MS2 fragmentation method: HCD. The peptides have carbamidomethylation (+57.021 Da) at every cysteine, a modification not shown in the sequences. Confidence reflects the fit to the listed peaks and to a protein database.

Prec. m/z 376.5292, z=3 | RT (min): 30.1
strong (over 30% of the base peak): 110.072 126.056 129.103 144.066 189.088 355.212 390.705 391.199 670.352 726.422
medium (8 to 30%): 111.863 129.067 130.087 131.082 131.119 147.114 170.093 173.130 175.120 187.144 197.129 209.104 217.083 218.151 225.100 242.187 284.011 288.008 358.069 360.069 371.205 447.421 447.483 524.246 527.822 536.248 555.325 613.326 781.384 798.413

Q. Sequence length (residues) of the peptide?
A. 10 residues.

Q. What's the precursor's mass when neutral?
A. Evaluating 3 × (m/z − 1.00728) gives 1126.566 Da.

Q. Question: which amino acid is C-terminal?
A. Lysine, written K.

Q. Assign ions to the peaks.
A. H immonium = 110.072; y1-H2O = 129.103; y1-NH3 = 130.087; y1 = 147.114; a2 = 189.088; int. HA = 209.104; b2 = 217.083; y2 = 218.151; y3 = 355.212; y7-H2O 2+ = 390.705; y7-NH3 2+ = 391.199; y5 = 555.325; y6 = 670.352; y7-NH3 = 781.384; y7 = 798.413

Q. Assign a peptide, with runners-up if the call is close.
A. DTIQDSLHAK
Confidence in the match: 99%

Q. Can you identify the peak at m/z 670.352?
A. m/z 670.352 is labelled y6, which refers to the last 6 residues (DSLHAK), charge 1+.

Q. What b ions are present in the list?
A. b2.

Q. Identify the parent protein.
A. Outer dynein arm-docking complex subunit 3 (ODAD3, A5D8V7), residues 333 to 342.